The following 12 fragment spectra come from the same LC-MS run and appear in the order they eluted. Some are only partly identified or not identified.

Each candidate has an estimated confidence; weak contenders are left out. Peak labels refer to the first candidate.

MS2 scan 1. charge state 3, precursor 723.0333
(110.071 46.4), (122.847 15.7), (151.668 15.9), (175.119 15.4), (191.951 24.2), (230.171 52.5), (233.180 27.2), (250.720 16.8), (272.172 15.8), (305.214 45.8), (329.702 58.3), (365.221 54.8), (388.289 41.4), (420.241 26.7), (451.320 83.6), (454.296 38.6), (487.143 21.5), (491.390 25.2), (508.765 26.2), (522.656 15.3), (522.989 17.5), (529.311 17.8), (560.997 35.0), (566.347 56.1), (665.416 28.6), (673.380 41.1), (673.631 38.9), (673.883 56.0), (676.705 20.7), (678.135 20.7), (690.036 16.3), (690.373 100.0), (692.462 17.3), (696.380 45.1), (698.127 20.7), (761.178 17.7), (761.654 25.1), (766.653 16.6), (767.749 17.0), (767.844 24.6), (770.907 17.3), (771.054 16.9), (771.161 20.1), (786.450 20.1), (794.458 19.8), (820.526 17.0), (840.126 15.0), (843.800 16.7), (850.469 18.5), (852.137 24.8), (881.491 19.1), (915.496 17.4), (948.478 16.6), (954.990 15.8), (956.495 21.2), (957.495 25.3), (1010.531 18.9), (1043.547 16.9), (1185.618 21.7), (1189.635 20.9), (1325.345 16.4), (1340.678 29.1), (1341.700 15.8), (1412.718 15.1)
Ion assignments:
m/z 175.119: y1
m/z 305.214: intact tag
m/z 329.702: b3-H3PO4^2+
m/z 365.221: b4-H3PO4^2+
m/z 529.311: y5
m/z 690.373: precursor-H3PO4^3+
m/z 770.907: b12-H3PO4^2+
m/z 786.450: y8
m/z 915.496: y9
m/z 1043.547: y10
m/z 1340.678: y13
Possible peptides:
#1 [TMTpro]-RNT[Phospho]APEAQESGLPSGLR (confidence 0.90)

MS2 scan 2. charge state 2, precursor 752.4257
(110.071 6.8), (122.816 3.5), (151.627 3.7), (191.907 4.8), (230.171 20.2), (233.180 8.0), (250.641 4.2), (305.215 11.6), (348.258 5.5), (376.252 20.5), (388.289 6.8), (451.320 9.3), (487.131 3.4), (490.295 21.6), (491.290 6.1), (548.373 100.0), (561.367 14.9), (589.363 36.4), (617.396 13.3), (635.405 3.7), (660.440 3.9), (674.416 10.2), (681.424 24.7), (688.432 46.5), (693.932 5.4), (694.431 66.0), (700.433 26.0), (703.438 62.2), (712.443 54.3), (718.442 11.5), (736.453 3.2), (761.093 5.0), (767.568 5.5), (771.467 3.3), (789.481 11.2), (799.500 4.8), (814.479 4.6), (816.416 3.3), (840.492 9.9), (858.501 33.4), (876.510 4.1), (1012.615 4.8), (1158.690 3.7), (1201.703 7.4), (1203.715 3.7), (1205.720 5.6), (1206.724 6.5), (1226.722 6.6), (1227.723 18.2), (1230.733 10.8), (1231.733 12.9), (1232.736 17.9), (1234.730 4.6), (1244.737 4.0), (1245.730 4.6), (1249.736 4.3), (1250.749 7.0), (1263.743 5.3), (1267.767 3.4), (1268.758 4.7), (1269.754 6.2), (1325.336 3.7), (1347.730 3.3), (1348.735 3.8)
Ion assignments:
m/z 305.215: intact tag
m/z 348.258: a1
m/z 376.252: b1
m/z 451.320: y1
m/z 490.295: b2
m/z 548.373: y2
m/z 561.367: a3
m/z 589.363: b3
m/z 617.396: y3-H3PO4
m/z 660.440: a4
m/z 688.432: b4
m/z 703.438: precursor-H3PO4^2+
m/z 718.442: y4-H3PO4
m/z 771.467: b5-H2O
m/z 789.481: b5
m/z 816.416: y4
m/z 858.501: b6-H3PO4
Possible peptides:
#1 [TMTpro]-ANVVTS[Phospho]PK[TMTpro] (confidence 0.98)

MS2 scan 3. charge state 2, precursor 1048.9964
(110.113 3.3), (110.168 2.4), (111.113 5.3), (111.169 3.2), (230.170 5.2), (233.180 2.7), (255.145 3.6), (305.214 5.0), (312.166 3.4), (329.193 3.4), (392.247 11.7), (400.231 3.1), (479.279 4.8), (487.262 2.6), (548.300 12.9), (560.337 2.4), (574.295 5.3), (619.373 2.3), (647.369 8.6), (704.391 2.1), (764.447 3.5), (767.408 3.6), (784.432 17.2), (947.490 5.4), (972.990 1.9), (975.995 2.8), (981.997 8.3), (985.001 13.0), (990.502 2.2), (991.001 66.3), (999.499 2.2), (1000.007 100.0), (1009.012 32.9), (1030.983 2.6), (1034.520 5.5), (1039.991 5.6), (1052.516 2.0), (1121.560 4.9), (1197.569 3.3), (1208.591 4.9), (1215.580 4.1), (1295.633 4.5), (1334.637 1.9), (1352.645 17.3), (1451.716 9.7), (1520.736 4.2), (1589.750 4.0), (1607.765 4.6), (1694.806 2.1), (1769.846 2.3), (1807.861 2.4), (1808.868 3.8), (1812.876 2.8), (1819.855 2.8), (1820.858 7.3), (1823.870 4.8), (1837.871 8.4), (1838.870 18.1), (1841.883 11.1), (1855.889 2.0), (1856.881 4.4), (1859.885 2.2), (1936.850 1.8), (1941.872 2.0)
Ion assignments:
m/z 255.145: y2-NH3
m/z 305.214: intact tag
m/z 312.166: y3-NH3
m/z 329.193: y3
m/z 392.247: b1
m/z 400.231: y4
m/z 479.279: b2
m/z 487.262: y5
m/z 548.300: b3-H3PO4
m/z 574.295: y6
m/z 647.369: b4-H3PO4
m/z 704.391: b5-H3PO4
m/z 767.408: y8-NH3
m/z 784.432: y8
m/z 947.490: y9
m/z 1000.007: precursor-H3PO4^2+
m/z 1034.520: y10
m/z 1039.991: precursor-H2O^2+
m/z 1052.516: b9-H3PO4
m/z 1121.560: y11
m/z 1208.591: y12
m/z 1215.580: b10-H3PO4
m/z 1295.633: y13
m/z 1334.637: y14-H2O
m/z 1352.645: y14
m/z 1451.716: y15
m/z 1520.736: y16-H3PO4
m/z 1607.765: y17-H3PO4
Possible peptides:
#1 [TMTpro]-SSS[Phospho]VGSSSSYPISSAGPR (confidence 0.99)

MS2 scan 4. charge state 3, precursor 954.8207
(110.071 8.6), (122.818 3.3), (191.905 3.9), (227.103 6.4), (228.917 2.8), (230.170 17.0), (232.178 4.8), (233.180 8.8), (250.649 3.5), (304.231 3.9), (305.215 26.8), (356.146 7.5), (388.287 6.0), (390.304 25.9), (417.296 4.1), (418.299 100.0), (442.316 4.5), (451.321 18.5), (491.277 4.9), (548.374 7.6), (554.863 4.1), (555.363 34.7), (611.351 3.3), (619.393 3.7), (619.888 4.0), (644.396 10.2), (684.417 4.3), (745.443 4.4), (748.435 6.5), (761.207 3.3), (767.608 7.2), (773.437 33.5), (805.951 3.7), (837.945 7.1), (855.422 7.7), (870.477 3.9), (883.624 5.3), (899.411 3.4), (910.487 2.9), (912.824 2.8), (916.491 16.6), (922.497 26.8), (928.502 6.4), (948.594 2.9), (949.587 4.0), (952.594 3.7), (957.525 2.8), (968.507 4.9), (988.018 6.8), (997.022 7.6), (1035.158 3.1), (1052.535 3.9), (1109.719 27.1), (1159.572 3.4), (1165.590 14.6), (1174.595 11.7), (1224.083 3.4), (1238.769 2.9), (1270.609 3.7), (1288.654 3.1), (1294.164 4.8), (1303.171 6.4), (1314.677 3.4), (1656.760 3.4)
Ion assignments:
m/z 227.103: internal-PE
m/z 305.215: intact tag
m/z 356.146: internal-PEE
m/z 390.304: a1
m/z 418.299: b1
m/z 442.316: y2^2+
m/z 451.321: y1
m/z 555.363: y4^2+
m/z 619.393: y5^2+
m/z 619.888: y5^2+ M+1
m/z 644.396: b3
m/z 745.443: a4
m/z 773.437: b4
m/z 883.624: y2
m/z 957.525: b6
m/z 1109.719: y4
m/z 1270.609: b9-H3PO4
Possible peptides:
#1 [TMTpro]-LPEEPSS[Phospho]EDEQQPEK[TMTpro]K[TMTpro] (confidence 0.90)
#2 [TMTpro]-LPEEPS[Phospho]SEDEQQPEK[TMTpro]K[TMTpro] (confidence 0.05)
Same sequence; the site is what is uncertain.

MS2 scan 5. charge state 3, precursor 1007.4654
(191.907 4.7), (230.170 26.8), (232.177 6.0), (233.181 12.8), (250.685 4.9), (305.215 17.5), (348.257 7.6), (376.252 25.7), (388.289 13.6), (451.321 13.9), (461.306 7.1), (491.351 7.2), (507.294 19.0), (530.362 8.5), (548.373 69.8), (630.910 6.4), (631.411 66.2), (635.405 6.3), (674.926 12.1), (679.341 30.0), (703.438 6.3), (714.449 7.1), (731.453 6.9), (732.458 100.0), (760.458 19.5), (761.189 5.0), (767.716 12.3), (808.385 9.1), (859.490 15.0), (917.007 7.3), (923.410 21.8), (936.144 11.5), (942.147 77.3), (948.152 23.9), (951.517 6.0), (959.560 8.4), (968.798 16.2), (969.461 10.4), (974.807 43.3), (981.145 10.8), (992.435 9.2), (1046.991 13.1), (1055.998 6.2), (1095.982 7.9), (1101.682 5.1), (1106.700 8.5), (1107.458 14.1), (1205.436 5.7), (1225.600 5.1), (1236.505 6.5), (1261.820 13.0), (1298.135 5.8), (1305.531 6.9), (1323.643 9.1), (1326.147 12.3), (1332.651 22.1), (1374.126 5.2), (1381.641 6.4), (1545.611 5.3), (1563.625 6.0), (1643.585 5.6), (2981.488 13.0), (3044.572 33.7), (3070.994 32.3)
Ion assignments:
m/z 305.215: intact tag
m/z 348.257: a1
m/z 376.252: b1
m/z 451.321: y1
m/z 507.294: b2
m/z 530.362: y2-H2O
m/z 548.373: y2
m/z 631.411: y6^2+
m/z 635.405: y3
m/z 674.926: y7^2+
m/z 679.341: b4
m/z 703.438: y8^2+
m/z 714.449: y4-H2O
m/z 732.458: y4
m/z 760.458: y10^2+
m/z 808.385: b5
m/z 859.490: y12-H3PO4^2+
m/z 917.007: y13-H3PO4^2+
m/z 923.410: b6
m/z 974.807: precursor-H3PO4^3+
m/z 992.435: b7-H3PO4
m/z 1095.982: b16-H3PO4^2+
m/z 1107.458: b8-H3PO4
m/z 1205.436: b8
m/z 1236.505: b9-H3PO4
m/z 1261.820: y6
Possible peptides:
#1 [TMTpro]-AMGDEDS[Phospho]DES[Phospho]GGGSPK[TMTpro]PSPK[TMTpro] (confidence 0.98)

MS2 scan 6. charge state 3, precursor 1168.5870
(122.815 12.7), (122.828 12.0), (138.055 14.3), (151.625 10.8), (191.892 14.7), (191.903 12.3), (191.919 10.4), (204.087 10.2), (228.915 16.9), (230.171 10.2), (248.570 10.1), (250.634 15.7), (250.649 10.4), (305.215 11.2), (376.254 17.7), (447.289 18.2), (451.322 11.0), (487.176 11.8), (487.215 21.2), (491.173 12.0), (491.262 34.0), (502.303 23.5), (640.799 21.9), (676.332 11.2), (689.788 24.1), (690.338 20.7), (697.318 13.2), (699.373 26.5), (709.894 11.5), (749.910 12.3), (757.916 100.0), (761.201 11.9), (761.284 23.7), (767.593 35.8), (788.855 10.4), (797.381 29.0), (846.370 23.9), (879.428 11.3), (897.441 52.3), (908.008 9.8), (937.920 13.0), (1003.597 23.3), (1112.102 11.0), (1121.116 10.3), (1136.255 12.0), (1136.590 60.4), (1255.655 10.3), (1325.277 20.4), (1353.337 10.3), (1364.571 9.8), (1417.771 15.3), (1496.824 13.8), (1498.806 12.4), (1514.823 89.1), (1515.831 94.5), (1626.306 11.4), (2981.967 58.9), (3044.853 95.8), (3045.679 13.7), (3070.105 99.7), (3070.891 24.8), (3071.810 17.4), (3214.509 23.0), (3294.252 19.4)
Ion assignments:
m/z 305.215: intact tag
m/z 376.254: b1
m/z 447.289: b2
m/z 451.322: y1
m/z 502.303: y6^2+
m/z 699.373: b4
m/z 757.916: y11^2+
m/z 897.441: b6-H3PO4
m/z 1003.597: y6
m/z 1112.102: y18-H2O^2+
m/z 1121.116: y18^2+
m/z 1417.771: y10
m/z 1496.824: y11-H2O
m/z 1514.823: y11
m/z 1515.831: y11 M+1
Possible peptides:
#1 [TMTpro]-AAHDES[Phospho]PGNNVVDISVPPTTDGQRPNK[TMTpro] (confidence 0.90)

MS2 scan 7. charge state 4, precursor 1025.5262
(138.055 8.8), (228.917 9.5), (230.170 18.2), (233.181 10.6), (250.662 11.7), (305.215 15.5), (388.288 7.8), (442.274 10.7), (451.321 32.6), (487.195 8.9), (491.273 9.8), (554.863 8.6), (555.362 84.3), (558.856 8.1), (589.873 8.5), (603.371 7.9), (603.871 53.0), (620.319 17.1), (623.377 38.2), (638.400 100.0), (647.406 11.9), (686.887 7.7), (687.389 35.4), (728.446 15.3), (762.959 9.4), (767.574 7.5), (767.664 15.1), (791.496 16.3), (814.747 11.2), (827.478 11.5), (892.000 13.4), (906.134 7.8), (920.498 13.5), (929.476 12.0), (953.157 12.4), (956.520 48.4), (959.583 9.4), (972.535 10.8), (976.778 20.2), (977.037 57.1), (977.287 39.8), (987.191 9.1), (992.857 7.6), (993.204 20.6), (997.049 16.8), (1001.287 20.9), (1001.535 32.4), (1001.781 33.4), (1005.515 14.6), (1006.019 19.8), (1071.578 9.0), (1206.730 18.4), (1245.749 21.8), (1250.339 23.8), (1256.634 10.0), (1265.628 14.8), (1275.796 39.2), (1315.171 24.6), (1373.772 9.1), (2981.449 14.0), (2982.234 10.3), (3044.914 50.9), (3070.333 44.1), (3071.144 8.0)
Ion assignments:
m/z 305.215: intact tag
m/z 442.274: b1
m/z 451.321: y1
m/z 555.362: b2
m/z 558.856: b4^2+
m/z 589.873: y5-H3PO4^2+
m/z 623.377: b5^2+
m/z 638.400: y6-H3PO4^2+
m/z 687.389: y6^2+
m/z 728.446: b7^2+
m/z 762.959: b8-H3PO4^2+
m/z 827.478: b9-H3PO4^2+
m/z 892.000: b10-H3PO4^2+
m/z 956.520: b11-H3PO4^2+
m/z 1005.515: b11^2+
m/z 1006.019: b11^2+ M+1
m/z 1245.749: b5
m/z 1275.796: y6-H3PO4
m/z 1373.772: y6
Possible peptides:
#1 [TMTpro]-HIK[TMTpro]EEPLS[Phospho]EEEPC[Carbamidomethyl]TSTAVPS[Phospho]PEK[TMTpro]K[TMTpro] (confidence 0.99)

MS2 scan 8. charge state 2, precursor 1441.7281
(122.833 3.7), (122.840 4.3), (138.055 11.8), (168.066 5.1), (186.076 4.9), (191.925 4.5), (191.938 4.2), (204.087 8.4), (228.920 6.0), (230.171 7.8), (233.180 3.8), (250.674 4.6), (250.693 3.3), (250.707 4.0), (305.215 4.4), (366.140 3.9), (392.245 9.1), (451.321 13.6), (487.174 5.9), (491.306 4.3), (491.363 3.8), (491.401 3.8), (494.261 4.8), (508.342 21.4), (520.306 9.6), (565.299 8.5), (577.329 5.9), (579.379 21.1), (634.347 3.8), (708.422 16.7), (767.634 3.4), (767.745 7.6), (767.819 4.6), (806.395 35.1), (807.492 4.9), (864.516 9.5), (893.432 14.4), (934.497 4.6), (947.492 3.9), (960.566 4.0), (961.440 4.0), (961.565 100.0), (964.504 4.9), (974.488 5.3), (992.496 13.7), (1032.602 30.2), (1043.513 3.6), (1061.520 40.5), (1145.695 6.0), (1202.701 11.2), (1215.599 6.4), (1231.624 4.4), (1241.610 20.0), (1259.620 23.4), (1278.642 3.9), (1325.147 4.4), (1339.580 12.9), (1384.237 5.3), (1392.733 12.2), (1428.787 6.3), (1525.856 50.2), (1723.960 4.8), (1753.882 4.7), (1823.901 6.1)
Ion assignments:
m/z 305.215: intact tag
m/z 392.245: b1
m/z 451.321: y1
m/z 494.261: internal-PPEGL
m/z 508.342: y2
m/z 520.306: b2
m/z 565.299: internal-PPEGLA
m/z 577.329: b3
m/z 579.379: y3
m/z 634.347: b4
m/z 708.422: y4
m/z 806.395: b6
m/z 807.492: y5
m/z 864.516: y6
m/z 893.432: b7
m/z 961.565: y7
m/z 964.504: a8
m/z 974.488: b8-H2O
m/z 992.496: b8
m/z 1032.602: y8
m/z 1061.520: b9-H3PO4
m/z 1145.695: y9
m/z 1202.701: y10
m/z 1259.620: b11-H3PO4
m/z 1339.580: b11-H2O
m/z 1392.733: precursor-H3PO4^2+
m/z 1428.787: y12
m/z 1525.856: y13
m/z 1723.960: y15
m/z 1823.901: b17-H3PO4
Possible peptides:
#1 [TMTpro]-SQGGGDSVS[Phospho]PTPPEGLAPGVEAGK[TMTpro] (confidence 0.99)

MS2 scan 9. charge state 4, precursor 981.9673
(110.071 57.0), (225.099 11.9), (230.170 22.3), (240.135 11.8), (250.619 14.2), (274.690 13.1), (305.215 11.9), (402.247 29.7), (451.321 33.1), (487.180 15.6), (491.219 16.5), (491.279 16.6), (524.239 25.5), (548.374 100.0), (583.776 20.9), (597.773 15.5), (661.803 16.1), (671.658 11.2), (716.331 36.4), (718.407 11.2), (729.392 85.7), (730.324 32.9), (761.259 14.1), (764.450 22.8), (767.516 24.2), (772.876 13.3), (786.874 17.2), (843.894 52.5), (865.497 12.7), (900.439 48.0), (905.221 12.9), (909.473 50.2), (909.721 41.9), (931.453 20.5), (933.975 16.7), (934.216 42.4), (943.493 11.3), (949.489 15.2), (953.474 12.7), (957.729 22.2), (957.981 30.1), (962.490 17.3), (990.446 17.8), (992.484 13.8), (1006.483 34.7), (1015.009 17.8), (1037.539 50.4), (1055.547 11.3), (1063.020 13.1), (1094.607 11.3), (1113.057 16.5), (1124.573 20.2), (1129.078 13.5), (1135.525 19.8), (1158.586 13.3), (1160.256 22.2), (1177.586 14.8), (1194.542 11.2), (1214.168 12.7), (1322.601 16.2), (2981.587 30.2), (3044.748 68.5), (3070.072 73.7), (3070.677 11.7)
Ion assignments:
m/z 110.071: imm. H
m/z 305.215: intact tag
m/z 402.247: y4
m/z 729.392: y7
m/z 1006.483: y19-H2O^2+
m/z 1015.009: y20-H3PO4^2+
m/z 1037.539: y11-H3PO4
m/z 1124.573: y12-H3PO4
m/z 1135.525: y11
Possible peptides:
#1 [TMTpro]-SGHSDSNGFAGHINLPDLVQQSHSPAGT[Phospho]PTEGLGR (confidence 0.55)
#2 [TMTpro]-SGHSDSNGFAGHINLPDLVQQSHS[Phospho]PAGTPTEGLGR (confidence 0.05)
Same sequence; the site is what is uncertain.

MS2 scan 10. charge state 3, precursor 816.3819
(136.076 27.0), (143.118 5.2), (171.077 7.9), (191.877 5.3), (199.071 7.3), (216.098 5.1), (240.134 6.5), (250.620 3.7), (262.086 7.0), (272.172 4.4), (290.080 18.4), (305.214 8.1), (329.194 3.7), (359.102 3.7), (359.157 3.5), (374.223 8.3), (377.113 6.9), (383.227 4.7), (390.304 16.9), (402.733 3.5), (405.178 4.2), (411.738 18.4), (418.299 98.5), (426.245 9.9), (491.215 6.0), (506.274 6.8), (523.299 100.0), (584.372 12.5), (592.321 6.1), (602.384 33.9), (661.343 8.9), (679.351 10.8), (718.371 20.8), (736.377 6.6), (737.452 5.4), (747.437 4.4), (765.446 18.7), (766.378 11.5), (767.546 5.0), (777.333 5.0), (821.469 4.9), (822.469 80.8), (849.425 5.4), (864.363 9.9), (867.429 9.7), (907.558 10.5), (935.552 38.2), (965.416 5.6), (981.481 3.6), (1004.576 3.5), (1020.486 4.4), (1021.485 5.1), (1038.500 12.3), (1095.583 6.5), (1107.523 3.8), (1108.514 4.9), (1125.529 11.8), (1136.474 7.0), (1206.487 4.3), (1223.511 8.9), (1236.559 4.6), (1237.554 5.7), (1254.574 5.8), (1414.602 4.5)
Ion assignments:
m/z 136.076: imm. Y
m/z 216.098: internal-NT
m/z 262.086: internal-C[Carbamidomethyl]E-CO
m/z 272.172: y2
m/z 290.080: internal-C[Carbamidomethyl]E
m/z 305.214: intact tag
m/z 329.194: y3
m/z 359.102: internal-C[Carbamidomethyl]ES-H2O
m/z 377.113: internal-C[Carbamidomethyl]ES
m/z 390.304: a1
m/z 405.178: internal-PSYG
m/z 418.299: b1
m/z 426.245: y4
m/z 506.274: y5-NH3
m/z 523.299: y5
m/z 584.372: b3-H2O
m/z 592.321: y6-H3PO4
m/z 602.384: b3
m/z 679.351: y7-H3PO4
m/z 737.452: a4
m/z 747.437: b4-H2O
m/z 765.446: b4
m/z 766.378: y8-H3PO4
m/z 777.333: y7
m/z 822.469: b5
m/z 864.363: y8
m/z 867.429: y9-H3PO4
m/z 907.558: a6
m/z 935.552: b6
m/z 965.416: y9
m/z 981.481: y10-H3PO4
m/z 1038.500: y11-H3PO4
m/z 1095.583: b7
m/z 1125.529: y12-H3PO4
m/z 1136.474: y11
m/z 1206.487: y12-NH3
m/z 1223.511: y12
m/z 1254.574: y13-H3PO4
m/z 1414.602: y14-H3PO4
Possible peptides:
#1 [TMTpro]-LPSYGLC[Carbamidomethyl]ESGNTSSS[Phospho]PPGPR (confidence 0.95)

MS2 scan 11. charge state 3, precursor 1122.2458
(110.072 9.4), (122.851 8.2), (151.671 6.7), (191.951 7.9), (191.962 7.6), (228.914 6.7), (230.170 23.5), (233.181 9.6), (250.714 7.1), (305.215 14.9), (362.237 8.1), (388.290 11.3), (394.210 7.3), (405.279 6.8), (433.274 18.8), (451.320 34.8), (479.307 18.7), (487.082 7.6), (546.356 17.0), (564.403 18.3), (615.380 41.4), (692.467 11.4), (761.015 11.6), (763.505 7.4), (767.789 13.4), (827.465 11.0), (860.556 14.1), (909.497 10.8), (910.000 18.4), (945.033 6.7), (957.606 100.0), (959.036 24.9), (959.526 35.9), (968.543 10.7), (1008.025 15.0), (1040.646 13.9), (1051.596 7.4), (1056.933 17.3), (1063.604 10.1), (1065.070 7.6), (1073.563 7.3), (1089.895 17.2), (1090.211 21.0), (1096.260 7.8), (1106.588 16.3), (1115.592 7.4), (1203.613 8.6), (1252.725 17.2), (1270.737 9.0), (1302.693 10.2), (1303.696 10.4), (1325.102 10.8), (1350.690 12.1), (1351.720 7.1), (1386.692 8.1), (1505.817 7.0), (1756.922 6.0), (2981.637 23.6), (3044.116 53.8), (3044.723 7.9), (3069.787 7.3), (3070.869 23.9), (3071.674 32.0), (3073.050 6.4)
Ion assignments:
m/z 305.215: intact tag
m/z 362.237: b1
m/z 394.210: internal-PPAQ
m/z 405.279: a2
m/z 433.274: b2
m/z 451.320: y1
m/z 479.307: y6^2+
m/z 546.356: b3
m/z 564.403: y2
m/z 615.380: b4-H3PO4
m/z 692.467: y3
m/z 763.505: y4
m/z 827.465: b6-H3PO4
m/z 860.556: y5
m/z 909.497: b12-H3PO4^2+
m/z 910.000: b12-H3PO4^2+ M+1
m/z 957.606: y6
m/z 959.036: b13-H3PO4^2+
m/z 1008.025: b13^2+
m/z 1040.646: y7-H3PO4
m/z 1065.070: b15-H3PO4^2+
m/z 1106.588: y14^2+
m/z 1252.725: y9-H3PO4
m/z 1350.690: y9
Possible peptides:
#1 [TMTpro]-GAIS[Phospho]PDVESQDK[TMTpro]VPDT[Phospho]PPAQLK[TMTpro] (confidence 0.98)

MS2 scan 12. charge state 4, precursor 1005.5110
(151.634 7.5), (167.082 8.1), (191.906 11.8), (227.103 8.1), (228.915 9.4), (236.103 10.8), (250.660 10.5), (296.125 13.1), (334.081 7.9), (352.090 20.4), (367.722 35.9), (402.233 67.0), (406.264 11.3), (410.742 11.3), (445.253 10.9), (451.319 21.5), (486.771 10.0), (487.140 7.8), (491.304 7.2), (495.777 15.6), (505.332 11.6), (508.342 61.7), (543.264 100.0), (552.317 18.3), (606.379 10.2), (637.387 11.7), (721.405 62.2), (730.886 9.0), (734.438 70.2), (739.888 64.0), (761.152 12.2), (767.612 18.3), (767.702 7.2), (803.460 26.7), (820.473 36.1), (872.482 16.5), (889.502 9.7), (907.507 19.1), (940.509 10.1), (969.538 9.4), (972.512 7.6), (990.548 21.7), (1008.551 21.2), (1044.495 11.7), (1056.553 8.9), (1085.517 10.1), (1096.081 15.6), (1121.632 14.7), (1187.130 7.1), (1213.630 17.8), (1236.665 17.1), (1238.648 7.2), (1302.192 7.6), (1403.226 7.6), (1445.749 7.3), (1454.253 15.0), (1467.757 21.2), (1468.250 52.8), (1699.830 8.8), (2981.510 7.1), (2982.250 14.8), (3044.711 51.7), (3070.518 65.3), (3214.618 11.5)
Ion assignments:
m/z 227.103: internal-EP
m/z 334.081: internal-PSS[Phospho]-H2O
m/z 352.090: internal-PSS[Phospho]
m/z 367.722: y4^2+
m/z 402.233: y5-H3PO4^2+
m/z 406.264: b1
m/z 451.319: y1
m/z 505.332: b2
m/z 508.342: y2
m/z 543.264: y7^2+
m/z 606.379: b3
m/z 637.387: y3
m/z 721.405: b4
m/z 734.438: y4
m/z 803.460: y5-H3PO4
m/z 820.473: b5
m/z 889.502: b6-H2O
m/z 907.507: b6
m/z 972.512: y16-H3PO4^2+
m/z 990.548: b7-H2O
m/z 1008.551: b7
m/z 1085.517: y7
m/z 1096.081: b19^2+
m/z 1121.632: b8
m/z 1236.665: b9
m/z 1403.226: b25^2+
m/z 1467.757: b26^2+
m/z 1468.250: b26^2+ M+1
Possible peptides:
#1 [TMTpro]-TVTDVSTIDGNAAELVSGRPLSDTTEPSS[Phospho]PEGK[TMTpro] (confidence 0.99)

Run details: The sample material stems from Mus musculus. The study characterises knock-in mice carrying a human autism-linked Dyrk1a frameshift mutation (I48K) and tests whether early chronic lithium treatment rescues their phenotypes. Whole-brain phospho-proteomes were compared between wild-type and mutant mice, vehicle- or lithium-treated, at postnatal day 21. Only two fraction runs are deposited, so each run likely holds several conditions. Sample conditions: material: whole brain; time: postnatal day 21; extract: phosphopeptide immunoaffinity enrichment. The enzyme used for digestion was trypsin. The spectra come from Orbitrap Fusion, and fragmentation was by HCD.